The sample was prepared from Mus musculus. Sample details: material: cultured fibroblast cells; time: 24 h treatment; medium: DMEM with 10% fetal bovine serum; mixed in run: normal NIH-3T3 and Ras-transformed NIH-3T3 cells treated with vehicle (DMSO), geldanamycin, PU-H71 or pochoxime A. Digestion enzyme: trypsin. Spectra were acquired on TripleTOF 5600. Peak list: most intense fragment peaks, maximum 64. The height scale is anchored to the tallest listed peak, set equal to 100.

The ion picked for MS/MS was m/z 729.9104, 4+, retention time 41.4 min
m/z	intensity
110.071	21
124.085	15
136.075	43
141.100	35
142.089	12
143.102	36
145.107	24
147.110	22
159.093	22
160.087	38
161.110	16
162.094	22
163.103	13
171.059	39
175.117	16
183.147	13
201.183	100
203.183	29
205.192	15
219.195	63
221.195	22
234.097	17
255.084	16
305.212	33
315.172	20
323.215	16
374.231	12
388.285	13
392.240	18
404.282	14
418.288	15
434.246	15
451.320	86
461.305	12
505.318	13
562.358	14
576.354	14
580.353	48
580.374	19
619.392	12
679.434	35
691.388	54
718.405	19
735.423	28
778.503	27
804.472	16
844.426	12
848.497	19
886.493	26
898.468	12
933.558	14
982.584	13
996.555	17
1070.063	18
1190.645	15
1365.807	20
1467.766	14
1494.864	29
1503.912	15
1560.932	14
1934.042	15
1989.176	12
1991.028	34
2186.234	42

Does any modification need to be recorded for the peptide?
Yes, record an iTRAQ 8-plex tag on the N-terminus, an iTRAQ 8-plex tag on K7 and an iTRAQ 8-plex tag on K17.

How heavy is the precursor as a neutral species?
With 1.00728 as the proton mass, (m/z − 1.00728) × 4 = 2915.612 Da.

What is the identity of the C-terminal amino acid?
Lysine [K].

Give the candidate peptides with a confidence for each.
- [iTRAQ8plex]-SLADIEK[iTRAQ8plex]EYNYGFVVEK[iTRAQ8plex] (99%)

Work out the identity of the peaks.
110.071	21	none
124.085	15	none
136.075	43	immonium Y
141.100	35	none
142.089	12	none
143.102	36	none
145.107	24	none
147.110	22	none
159.093	22	none
160.087	38	none
161.110	16	none
162.094	22	none
163.103	13	none
171.059	39	none
175.117	16	none
183.147	13	none
201.183	100	none
203.183	29	none
205.192	15	none
219.195	63	none
221.195	22	none
234.097	17	none
255.084	16	none
305.212	33	intact tag
315.172	20	none
323.215	16	none
374.231	12	none
388.285	13	none
392.240	18	b1
404.282	14	none
418.288	15	none
434.246	15	none
451.320	86	y1
461.305	12	none
505.318	13	none
562.358	14	y2-H2O
576.354	14	none
580.353	48	y2
580.374	19	none
619.392	12	none
679.434	35	y3
691.388	54	b4
718.405	19	none
735.423	28	none
778.503	27	y4
804.472	16	b5
844.426	12	none
848.497	19	none
886.493	26	b10++
898.468	12	none
933.558	14	none
982.584	13	y6
996.555	17	none
1070.063	18	b13++
1190.645	15	none
1365.807	20	b7
1467.766	14	none
1494.864	29	b8
1503.912	15	none
1560.932	14	none
1934.042	15	none
1989.176	12	none
1991.028	34	none
2186.234	42	none

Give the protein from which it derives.
Multivesicular body subunit 12A (Mvb12a, Q78HU3), residues 244 to 260.

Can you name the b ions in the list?
b1, b4, b5, b7, b8, b10 and b13.